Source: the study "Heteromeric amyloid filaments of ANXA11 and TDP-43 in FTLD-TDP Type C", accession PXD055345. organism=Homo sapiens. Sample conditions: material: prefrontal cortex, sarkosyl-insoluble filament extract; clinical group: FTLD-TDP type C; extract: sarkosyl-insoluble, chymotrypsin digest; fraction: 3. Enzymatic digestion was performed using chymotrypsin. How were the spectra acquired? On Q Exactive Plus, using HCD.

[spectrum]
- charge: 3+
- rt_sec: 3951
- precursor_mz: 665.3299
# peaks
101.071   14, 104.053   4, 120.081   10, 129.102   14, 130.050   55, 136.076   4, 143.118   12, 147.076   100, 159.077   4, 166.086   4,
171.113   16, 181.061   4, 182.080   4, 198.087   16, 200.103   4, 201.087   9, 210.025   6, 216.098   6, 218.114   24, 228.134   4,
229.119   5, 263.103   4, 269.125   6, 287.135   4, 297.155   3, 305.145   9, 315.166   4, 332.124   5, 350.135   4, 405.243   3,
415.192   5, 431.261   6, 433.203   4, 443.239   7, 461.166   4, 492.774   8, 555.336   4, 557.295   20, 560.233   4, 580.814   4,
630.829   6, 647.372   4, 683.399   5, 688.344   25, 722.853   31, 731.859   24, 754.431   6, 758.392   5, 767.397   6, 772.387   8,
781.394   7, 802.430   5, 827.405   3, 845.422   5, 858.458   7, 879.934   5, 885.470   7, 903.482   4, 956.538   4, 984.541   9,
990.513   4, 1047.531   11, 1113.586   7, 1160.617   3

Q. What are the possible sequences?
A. RKNGVQAMVEFDSVQSAQ
Probability: 99%
Not ruled out: n/a

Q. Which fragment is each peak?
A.
| m/z | ion |
|---|---|
| 147.076 | y1 |
| 130.050 | y1-NH3 |
| 722.853 | b13-H2O++ |
| 688.344 | b12++ |
| 731.859 | b13++ |
| 218.114 | y2 |
| 557.295 | b10++ |
| 198.087 | int. QS-H2O |
| 101.071 | imm(Q) |
| 120.081 | imm(F) |
| 984.541 | b9 |
| 305.145 | y3 |
| 201.087 | y2-NH3 |
| 772.387 | b14-H2O++ |
| 492.774 | b9++ |
| 443.239 | b8++ |
| 885.470 | b8 |
| 1113.586 | b10 |
| 781.394 | b14++ |
| 630.829 | b11++ |
| 754.431 | b7 |
| 216.098 | int. QS |
| 879.934 | b16-H2O++ |
| 845.422 | b15++ |
| 415.192 | y4-H2O |
| 332.124 | int. FDS-H2O |
| 683.399 | b6 |
| 229.119 | int. VE |
| 159.077 | int. SA |
| 228.134 | int. VQ |
| 555.336 | b5 |
| 263.103 | int. FD |
| 433.203 | y4 |
| 200.103 | y2-H2O |
| 315.166 | int. SVQ |
| 287.135 | y3-H2O |
| 350.135 | int. FDS |
| 104.053 | imm(M) |
| 297.155 | int. SVQ-H2O |

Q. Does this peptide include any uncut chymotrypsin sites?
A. 1 skipped, after F11.

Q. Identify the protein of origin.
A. Heterogeneous nuclear ribonucleoprotein L (HNRNPL, P14866), residues 228 to 245.

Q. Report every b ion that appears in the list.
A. b5, b6, b7, b8, b9, b10, b11, b12, b13, b14 and b15.